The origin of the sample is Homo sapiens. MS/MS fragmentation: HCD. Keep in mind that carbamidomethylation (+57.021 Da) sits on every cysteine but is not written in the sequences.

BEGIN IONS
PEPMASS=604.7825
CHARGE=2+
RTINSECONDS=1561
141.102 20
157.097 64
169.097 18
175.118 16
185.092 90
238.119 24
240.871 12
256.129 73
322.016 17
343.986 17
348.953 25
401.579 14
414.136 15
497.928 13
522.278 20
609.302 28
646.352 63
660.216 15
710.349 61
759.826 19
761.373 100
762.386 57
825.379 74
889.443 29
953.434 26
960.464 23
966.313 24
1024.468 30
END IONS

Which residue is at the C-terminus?
That is arginine (R).

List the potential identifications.
SPAQDTSIM[Oxidation]SR (99%)

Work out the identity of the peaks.
- y7-CH4SO, 761.373
- b2, 185.092
- y7, 825.379
- b3, 256.129
- a2, 157.097
- y6-CH4SO, 646.352
- y6, 710.349
- y9, 1024.468
- y8-CH4SO, 889.443
- y5, 609.302
- y8, 953.434
- b3-H2O, 238.119
- int. PA-CO, 141.102
- int. PA, 169.097
- y1, 175.118

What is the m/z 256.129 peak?
The ion b3 accounts for m/z 256.129: the first 3 residues (SPA), charge 1+.

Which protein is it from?
Homeobox protein TGIF2LX (TGIF2LX, Q8IUE1), residues 25 to 35; number of other genes with the same peptide: 1.

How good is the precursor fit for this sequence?
The calculated m/z comes out at 604.7824, for an error of +0.1 ppm.